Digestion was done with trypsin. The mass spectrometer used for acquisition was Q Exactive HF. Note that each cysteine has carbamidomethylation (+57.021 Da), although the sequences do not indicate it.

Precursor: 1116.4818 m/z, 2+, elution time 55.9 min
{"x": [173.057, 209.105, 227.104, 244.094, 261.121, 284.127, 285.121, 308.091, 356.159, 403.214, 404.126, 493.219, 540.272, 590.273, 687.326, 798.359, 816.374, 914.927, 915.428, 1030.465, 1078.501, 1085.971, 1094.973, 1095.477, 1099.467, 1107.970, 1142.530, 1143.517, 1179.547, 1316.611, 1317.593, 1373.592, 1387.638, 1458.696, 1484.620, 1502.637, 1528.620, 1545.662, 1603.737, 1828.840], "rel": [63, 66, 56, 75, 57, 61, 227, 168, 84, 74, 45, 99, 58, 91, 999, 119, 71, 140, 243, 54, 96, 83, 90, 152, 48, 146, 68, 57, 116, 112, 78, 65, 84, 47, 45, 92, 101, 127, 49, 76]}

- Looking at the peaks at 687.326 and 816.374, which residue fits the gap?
  They sit 129.048 apart, and that matches glutamate (E) (residue mass 129.043).

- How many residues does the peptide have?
  Number of residues: 20.

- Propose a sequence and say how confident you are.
  [Carbamyl]-EACPEGSAAHTYVEPPHAHE
Conf.: highly likely

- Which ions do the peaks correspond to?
  b1 (173.057); AH internal (209.105); PE internal (227.104); b2 (244.094); PEG internal (284.127); y2 (285.121); y3 (356.159); PPHA internal (403.214); b3 (404.126); y4 (493.219); PPHAH internal (540.272); y5 (590.273); y6 (687.326); y7-H2O (798.359); y7 (816.374); y17^2 (914.927); y17^2+i (915.428); y19^2 (1030.465); y9 (1078.501); parent-NH3^2 (1107.970); y10 (1179.547); y11 (1316.611); y12 (1387.638); y13 (1458.696); y17 (1828.840)

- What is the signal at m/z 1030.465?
  m/z 1030.465 represents y19^2, namely the last 19 residues (ACPEGSAAHTYVEPPHAHE), charge 2+.

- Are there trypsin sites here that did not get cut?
  It has none.

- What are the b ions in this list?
  b1, b2 and b3.